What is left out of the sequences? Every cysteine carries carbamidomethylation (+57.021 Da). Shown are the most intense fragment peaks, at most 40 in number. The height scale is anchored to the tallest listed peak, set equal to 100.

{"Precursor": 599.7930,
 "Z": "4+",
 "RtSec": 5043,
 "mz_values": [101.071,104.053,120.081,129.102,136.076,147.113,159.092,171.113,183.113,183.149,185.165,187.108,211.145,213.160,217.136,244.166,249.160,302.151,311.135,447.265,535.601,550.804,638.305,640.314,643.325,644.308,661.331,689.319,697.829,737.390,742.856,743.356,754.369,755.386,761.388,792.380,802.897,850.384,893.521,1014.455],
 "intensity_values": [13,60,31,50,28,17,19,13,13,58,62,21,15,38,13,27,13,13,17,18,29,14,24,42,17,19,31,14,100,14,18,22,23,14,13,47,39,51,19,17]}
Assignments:
m/z 638.305: y4
m/z 850.384: y6
m/z 640.314: y10 2+
m/z 697.829: y11 2+
m/z 754.369: y12 2+
m/z 802.897: y13 2+
m/z 535.601: y13 3+
m/z 661.331: b6
m/z 689.319: y11-NH3 2+
m/z 311.135: b3-NH3
m/z 643.325: b6-H2O
m/z 644.308: b6-NH3
m/z 101.071: a1
m/z 171.113: int LG
m/z 183.149: int PI-CO
m/z 211.145: int PI
m/z 302.151: int LGM
m/z 104.053: imm(M)
m/z 120.081: imm(F)
m/z 136.076: imm(Y)
Match: QAQYLGMPIN[+0.9840]GPFKPDHYRY
ID confidence: very likely, 90%
Formula: C111H158N28O30S
Mass error: +0.4 ppm
Explained intensity: 58%
Bonds covered: 7 of 19
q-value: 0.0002

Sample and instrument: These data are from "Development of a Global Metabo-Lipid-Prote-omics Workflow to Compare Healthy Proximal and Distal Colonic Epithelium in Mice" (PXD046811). The specimen is from Mus musculus. The enzyme used for digestion was trypsin. Instrument: Q Exactive HF-X; fragmentation: HCD.